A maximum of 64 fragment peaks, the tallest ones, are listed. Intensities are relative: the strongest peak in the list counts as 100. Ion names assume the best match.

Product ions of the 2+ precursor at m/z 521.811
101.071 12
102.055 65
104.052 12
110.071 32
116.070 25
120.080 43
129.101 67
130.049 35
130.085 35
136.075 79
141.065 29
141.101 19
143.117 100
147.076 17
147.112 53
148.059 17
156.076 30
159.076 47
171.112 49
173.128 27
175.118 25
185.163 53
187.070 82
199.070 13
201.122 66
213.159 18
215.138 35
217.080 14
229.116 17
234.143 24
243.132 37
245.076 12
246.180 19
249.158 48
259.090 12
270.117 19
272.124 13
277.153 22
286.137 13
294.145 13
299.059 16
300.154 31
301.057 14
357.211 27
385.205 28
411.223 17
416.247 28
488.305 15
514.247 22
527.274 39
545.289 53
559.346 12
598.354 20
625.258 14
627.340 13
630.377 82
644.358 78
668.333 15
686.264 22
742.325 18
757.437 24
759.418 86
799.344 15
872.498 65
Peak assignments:
147.112	y1+ +K
246.180	y2+ +V
488.305	y4+ +IE
559.346	y5+ +A
630.377	y6+ +A
759.418	y7+ +E
872.498	y8+ +I
171.112	b2+ +AV
129.101	y1-H2O+
130.085	y1-NH3+
357.211	y3-H2O+
143.117	a2+
272.124	int. EAA
385.205	int. IEAA
102.055	imm E
Candidate peptides:
1. AVIEAAIEVK	0.99
Modified residues: none; Formula: C47H83N11O15; Bond coverage: 7 of 9; Precursor neutral mass: 1041.607 Da; Order not shown by the fragments: A1-V2, I7-E8

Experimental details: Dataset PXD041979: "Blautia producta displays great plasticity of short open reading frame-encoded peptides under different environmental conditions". Source organism: Blautia producta ATCC 27340 = DSM 2950. Conditions of this sample: strain: DSM 2950; genome: CP039126; material: cells; time: exponential phase; medium: YCFA; extract: low-molecular-weight fraction, basic depletion (ACN/TEAB). Digested with trypsin. The fragments were produced by HCD.